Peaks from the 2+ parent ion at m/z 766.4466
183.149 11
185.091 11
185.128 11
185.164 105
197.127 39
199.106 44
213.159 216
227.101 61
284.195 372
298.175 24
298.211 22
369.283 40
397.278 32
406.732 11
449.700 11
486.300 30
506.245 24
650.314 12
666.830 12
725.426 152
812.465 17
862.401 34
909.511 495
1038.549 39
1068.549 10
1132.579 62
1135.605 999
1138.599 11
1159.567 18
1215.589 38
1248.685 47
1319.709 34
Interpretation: VLALPEPSPAAPTLR (99%)
Theoretical neutral mass: 1530.8770 Da
Precursor error: +1.1 ppm
Share of listed intensity explained: 89%
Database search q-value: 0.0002
From protein: Plectin (PLEC, Q15149)
Protein positions: 1187-1201
Taxon: Homo sapiens
Observed mass: 1530.879 Da
Order not fixed by the main ion series: V1-L2, P9-A11, P12-R15
Marked peaks: [(1135.605, "y_11"), (909.511, "y_9"), (284.195, "b_3"), (213.159, "b_2"), (725.426, "y_7"), (185.164, "a_2"), (227.101, "PE internal"), (1248.685, "y_12"), (199.106, "PT internal"), (369.283, "a_4"), (1038.549, "y_10"), (397.278, "b_4"), (486.300, "y_4"), (298.211, "LAL internal"), (812.465, "y_8"), (406.732, "y_8^2"), (185.091, "PS internal"), (185.128, "LA internal")]

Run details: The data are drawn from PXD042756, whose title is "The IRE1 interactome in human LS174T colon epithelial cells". Sample organism: Homo sapiens. Sample details: strain: LS174T; material: colon epithelial cell line. The enzyme used for digestion was trypsin. The instrument in this experiment was Q Exactive. Multiply charged fragments may be listed at their singly charged m/z, since the data were charge-deconvoluted.